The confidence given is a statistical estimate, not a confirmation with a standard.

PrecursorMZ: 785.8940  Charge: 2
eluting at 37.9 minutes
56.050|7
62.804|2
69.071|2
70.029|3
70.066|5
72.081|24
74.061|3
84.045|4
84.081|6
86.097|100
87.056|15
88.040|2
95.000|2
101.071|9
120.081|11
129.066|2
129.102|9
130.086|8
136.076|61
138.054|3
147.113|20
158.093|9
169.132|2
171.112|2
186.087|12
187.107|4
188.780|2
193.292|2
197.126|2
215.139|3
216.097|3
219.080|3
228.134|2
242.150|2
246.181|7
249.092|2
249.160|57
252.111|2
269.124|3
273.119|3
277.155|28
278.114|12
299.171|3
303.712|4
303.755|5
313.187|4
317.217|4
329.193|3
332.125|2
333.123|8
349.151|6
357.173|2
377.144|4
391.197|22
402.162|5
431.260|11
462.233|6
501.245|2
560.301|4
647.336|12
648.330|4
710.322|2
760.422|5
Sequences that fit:
1. IYNAM[Oxidation]TTLSENAVK [secure, 99%]
Chemical formula: C67H111N17O24S
Matched intensity: 81%
Cleavages seen: 11 of 13
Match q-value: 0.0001
Observed mass: 1569.773 Da
Peak annotations:
86.097,imm. L/I
136.076,imm. Y
249.160,a2
277.155,b2
72.081,imm. V
391.197,b3
147.113,y1
87.056,imm. N
186.087,int. NA
647.336,y6
278.114,int. YN
431.260,y4
129.102,y1-H2O
158.093,int. NA-CO
130.086,y1-NH3
333.123,int. NAM[Oxidation]
246.181,y2
462.233,b4
84.081,imm. K-NH3
349.151,int. YNA
760.422,y7
402.162,int. SENA
317.217,y3
560.301,y5
84.045,imm. E-H2O
219.080,int. AM[Oxidation]
74.061,imm. T
215.139,int. TL
249.092,int. M[Oxidation]T
171.112,int. AV
710.322,b6

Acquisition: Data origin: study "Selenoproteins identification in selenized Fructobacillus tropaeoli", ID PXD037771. In terms of species, the sample is from Fructobacillus tropaeoli. Cell-free extract separated by SEC (Superdex 200) with ICP-MS detection of Se; main peak collected, reduced (DTT), alkylated (iodoacetamide), trypsin digested on filter; nanoLC C18 90 min gradient, Q Exactive HF MS/MS. Conditions of this sample: strain: CRL 2034; material: cell-free extract; medium: MRSf; time: 24 h growth; extract: size-exclusion chromatography selenium peak fraction, trypsin digest. Digestion: trypsin. Acquisition: HCD on Q Exactive HF.